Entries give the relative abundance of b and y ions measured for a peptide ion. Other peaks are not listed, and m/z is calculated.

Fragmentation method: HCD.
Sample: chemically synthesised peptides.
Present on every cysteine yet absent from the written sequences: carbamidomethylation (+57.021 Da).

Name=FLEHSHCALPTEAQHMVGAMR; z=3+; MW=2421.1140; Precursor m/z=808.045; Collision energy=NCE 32
175.119=19 <y1>,
261.160=7 <b2>,
401.197=28 <y7^2>,
434.218=23 <y4>,
456.195=13 <b7^2>,
491.714=32 <b8^2>,
500.744=4 <y9^2>,
527.261=13 <b4>,
533.286=33 <y5>,
548.256=20 <b9^2>,
565.266=3 <y10^2>,
614.293=9 <b5>,
615.790=6 <y11^2>,
647.306=6 <b11^2>,
664.327=100 <y6>,
711.827=5 <b12^2>,
720.858=7 <y13^2>,
747.346=9 <b13^2>,
751.352=8 <b6>,
756.377=8 <y14^2>,
801.386=58 <y7>,
836.392=8 <y15^2>,
879.904=6 <b15^2>,
904.921=17 <y16^2>,
911.383=9 <b7>,
929.444=20 <y8>,
948.437=10 <y17^2>,
982.420=25 <b8>,
1000.482=23 <y9>,
1095.504=52 <b9>,
1129.524=15 <y10>,
1230.572=10 <y11>,
1327.625=60 <y12>,
1440.709=4 <y13>,
1493.684=9 <b13>,
1511.746=6 <y14>,
1621.743=6 <b14>,
1671.776=3 <y15>

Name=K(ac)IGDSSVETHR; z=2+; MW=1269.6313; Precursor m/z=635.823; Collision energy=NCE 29
175.119=5 <y1>,
284.197=19 <b2>,
312.178=3 <y2>,
341.218=4 <b3>,
413.226=7 <y3>,
456.245=6 <b4>,
494.228=5 <y9^2>,
542.268=8 <y4>,
543.277=2 <b5>,
550.770=3 <y10^2>,
641.337=4 <y5>,
728.369=8 <y6>,
729.378=2 <b7>,
815.401=21 <y7>,
930.428=8 <y8>,
987.449=100 <y9>,
1096.527=1 <b10>,
1100.533=11 <y10>

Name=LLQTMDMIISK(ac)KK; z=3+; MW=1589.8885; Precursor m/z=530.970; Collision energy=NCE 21
227.175=16 <b2>,
355.234=3 <b3>,
502.794=1 <y8^2>,
532.345=2 <y4>,
568.314=4 <y9^2>,
618.838=26 <y10^2>,
645.429=2 <y5>,
682.867=100 <y11^2>,
739.409=20 <y12^2>

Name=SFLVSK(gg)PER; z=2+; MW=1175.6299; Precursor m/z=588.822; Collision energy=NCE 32
175.119=6 <y1>,
235.108=57 <b2>,
348.192=33 <b3>,
365.696=6 <y5^2>,
401.214=26 <y3>,
415.230=5 <y6^2>,
447.260=3 <b4>,
471.772=5 <y7^2>,
534.292=1 <b5>,
643.352=14 <y4>,
730.384=100 <y5>,
829.453=73 <y6>,
942.537=39 <y7>

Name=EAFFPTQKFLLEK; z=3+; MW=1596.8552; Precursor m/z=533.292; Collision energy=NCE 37
147.113=38 <y1>,
201.087=17 <b2>,
276.155=25 <y2>,
348.155=3 <b3>,
389.239=26 <y3>,
453.276=3 <y7^2>,
502.324=26 <y4>,
503.800=29 <y8^2>,
552.327=100 <y9^2>,
625.861=19 <y10^2>,
649.392=35 <y5>,
699.395=2 <y11^2>,
777.487=30 <y6>,
905.545=20 <y7>,
1006.593=30 <y8>,
1103.646=16 <y9>

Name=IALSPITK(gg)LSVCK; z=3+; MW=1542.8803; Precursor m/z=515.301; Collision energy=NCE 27
147.113=5 <y1>,
185.128=36 <b2>,
298.213=3 <b3>,
307.143=11 <y2>,
385.245=5 <b4>,
406.212=5 <y3>,
424.737=3 <y6^2>,
475.260=9 <y7^2>,
482.297=5 <b5>,
493.244=19 <y4>,
531.802=2 <y8^2>,
580.329=100 <y9^2>,
606.328=18 <y5>,
623.845=47 <y10^2>,
680.387=32 <y11^2>,
715.905=30 <y12^2>,
848.466=8 <y6>,
938.567=2 <b8>,
949.514=18 <y7>,
1062.598=3 <y8>,
1159.650=11 <y9>,
1246.682=3 <y10>

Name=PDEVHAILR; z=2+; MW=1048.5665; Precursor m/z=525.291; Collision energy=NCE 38
175.119=100 <y1>,
213.087=49 <b2>,
288.203=14 <y2>,
305.195=29 <y5^2>,
342.130=63 <b3>,
354.729=6 <y6^2>,
401.287=14 <y3>,
441.198=9 <b4>,
472.324=57 <y4>,
476.764=9 <y8^2>,
578.257=3 <b5>,
609.383=94 <y5>,
649.294=6 <b6>,
708.452=31 <y6>,
837.494=31 <y7>,
952.521=54 <y8>

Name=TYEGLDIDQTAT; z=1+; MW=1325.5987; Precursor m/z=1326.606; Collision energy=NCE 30
265.118=62 <b2>,
394.161=46 <b3>,
451.182=42 <b4>,
564.266=25 <b5>,
679.293=100 <b6>,
792.377=29 <b7>,
907.404=27 <b8>

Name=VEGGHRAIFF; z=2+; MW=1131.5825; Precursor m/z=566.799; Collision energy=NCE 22
166.086=19 <y1>,
229.118=30 <b2>,
286.140=3 <b3>,
313.155=56 <y2>,
343.161=2 <b4>,
354.183=7 <b7^2>,
395.722=2 <y6^2>,
410.725=42 <b8^2>,
424.232=2 <y7^2>,
426.239=2 <y3>,
452.743=45 <y8^2>,
480.220=5 <b5>,
484.259=100 <b9^2>,
517.264=33 <y9^2>,
636.321=3 <b6>,
653.377=5 <y5>,
707.358=6 <b7>,
790.436=4 <y6>,
820.442=37 <b8>,
847.457=2 <y7>,
904.479=30 <y8>,
967.511=5 <b9>,
1033.521=6 <y9>